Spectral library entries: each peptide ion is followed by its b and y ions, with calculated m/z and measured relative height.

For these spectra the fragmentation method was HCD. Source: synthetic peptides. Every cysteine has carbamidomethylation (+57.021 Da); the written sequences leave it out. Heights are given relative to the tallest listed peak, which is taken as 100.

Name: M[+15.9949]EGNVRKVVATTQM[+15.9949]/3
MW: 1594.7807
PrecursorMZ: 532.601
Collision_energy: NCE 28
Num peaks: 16
166.053 100 y1
277.085 31 b2
294.112 8 y2
334.107 2 b3
395.159 2 y3
448.150 2 b4
465.745 4 b8²⁺
547.218 3 b5
550.798 6 b10²⁺
601.322 6 b11²⁺
651.845 18 b12²⁺
660.359 21 y12²⁺
715.875 36 b13²⁺
724.880 3 y13²⁺
930.483 2 b8
1029.551 2 b9

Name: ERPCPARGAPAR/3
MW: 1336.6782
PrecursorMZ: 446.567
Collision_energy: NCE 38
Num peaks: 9
175.119 61 y1
286.151 12 b2
343.209 14 y3
398.233 20 y8²⁺
471.267 33 y5
478.248 24 y9²⁺
498.246 22 b9²⁺
526.775 100 y10²⁺
543.234 30 b4

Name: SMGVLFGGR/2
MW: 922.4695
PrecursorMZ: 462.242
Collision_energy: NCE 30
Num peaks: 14
175.119 3 y1
219.080 18 b2
232.140 1 y2
275.161 2 y5²⁺
276.101 28 b3
289.162 11 y3
375.170 5 b4
418.726 1 y8²⁺
436.230 28 y4
488.254 1 b5
549.314 62 y5
648.383 9 y6
705.404 100 y7
836.445 1 y8

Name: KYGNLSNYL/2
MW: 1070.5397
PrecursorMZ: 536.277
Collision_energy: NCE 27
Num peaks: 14
132.102 44 y1
292.166 5 b2
295.165 34 y2
332.177 3 b6²⁺
349.187 3 b3
389.198 4 b7²⁺
409.208 2 y3
463.230 5 b4
470.730 10 b8²⁺
496.240 6 y4
576.314 25 b5
663.346 17 b6
777.389 100 b7
940.452 52 b8

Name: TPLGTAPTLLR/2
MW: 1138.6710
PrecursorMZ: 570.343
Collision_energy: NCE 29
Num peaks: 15
175.119 20 y1
199.108 42 b2
288.203 5 y2
300.197 4 y5²⁺
312.192 31 b3
369.213 18 b4
470.261 8 b5
471.293 4 y9²⁺
519.819 82 y10²⁺
541.298 10 b6
599.388 64 y5
670.425 31 y6
771.472 30 y7
828.494 100 y8
941.578 45 y9

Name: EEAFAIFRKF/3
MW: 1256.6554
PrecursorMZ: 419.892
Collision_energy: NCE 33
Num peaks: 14
166.086 10 y1
225.645 1 y3²⁺
259.092 4 b2
294.181 6 y2
299.179 4 y4²⁺
355.721 18 y5²⁺
391.240 38 y6²⁺
450.282 18 y3
464.774 20 y7²⁺
500.292 8 y8²⁺
597.351 100 y4
710.435 62 y5
781.472 79 y6
928.540 5 y7

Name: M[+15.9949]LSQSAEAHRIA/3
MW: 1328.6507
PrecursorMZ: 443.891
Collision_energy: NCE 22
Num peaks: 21
203.139 1 y2
248.653 3 y4²⁺
261.127 15 b2
284.172 8 y5²⁺
348.159 2 b3
348.693 5 y6²⁺
359.240 3 y3
384.212 5 y7²⁺
427.728 14 y8²⁺
476.217 1 b4
491.757 8 y9²⁺
496.299 7 y4
535.273 100 y10²⁺
563.249 2 b5
564.267 1 b10²⁺
567.336 8 y5
591.815 19 y11²⁺
696.379 6 y6
763.329 1 b7
767.416 2 y7
854.448 3 y8

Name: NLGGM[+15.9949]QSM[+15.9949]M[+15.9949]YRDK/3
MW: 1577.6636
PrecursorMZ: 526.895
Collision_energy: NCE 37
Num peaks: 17
147.113 100 y1
228.134 70 b2
262.140 42 y2
285.156 9 b3
364.673 7 y5²⁺
418.241 46 y3
481.707 11 y7²⁺
545.736 25 y8²⁺
581.304 75 y4
617.271 33 b6
619.254 12 y9²⁺
647.765 28 y10²⁺
676.276 60 y11²⁺
728.340 42 y5
875.375 24 y6
962.407 62 y7
1090.466 10 y8

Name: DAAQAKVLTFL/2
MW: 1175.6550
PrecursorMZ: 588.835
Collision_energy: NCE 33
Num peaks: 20
132.102 50 y1
187.071 79 b2
258.108 33 b3
279.170 100 y2
380.218 9 y3
386.167 17 b4
399.229 4 b8²⁺
449.753 3 b9²⁺
457.204 27 b5
493.302 3 y4
585.299 7 b6
592.370 2 y5
684.367 24 b7
720.465 16 y6
791.503 31 y7
797.452 18 b8
898.499 21 b9
919.561 9 y8
990.598 3 y9
1045.568 4 b10

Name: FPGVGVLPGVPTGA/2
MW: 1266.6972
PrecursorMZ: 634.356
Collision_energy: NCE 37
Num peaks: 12
147.076 11 y2
245.128 2 b2
248.124 33 y3
302.150 8 b3
345.177 100 y4
401.218 14 b4
458.240 9 b5
557.308 17 b6
598.320 6 y7
670.392 19 b7
824.466 17 b9
923.535 13 b10

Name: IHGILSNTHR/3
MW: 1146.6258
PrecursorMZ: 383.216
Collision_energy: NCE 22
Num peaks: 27
156.593 4 y2²⁺
175.119 13 y1
207.116 12 y3²⁺
251.150 70 b2
264.138 8 y4²⁺
267.674 1 b5²⁺
307.654 15 y5²⁺
308.172 13 b3
311.190 4 b6²⁺
312.178 27 y2
364.196 34 y6²⁺
368.211 1 b7²⁺
413.226 31 y3
418.735 2 b8²⁺
420.738 5 y7²⁺
421.256 29 b4
449.249 100 y8²⁺
487.264 1 b9²⁺
517.778 55 y9²⁺
527.268 30 y4
534.340 18 b5
614.300 45 y5
621.372 7 b6
727.385 28 y6
735.415 5 b7
840.469 2 y7
897.490 2 y8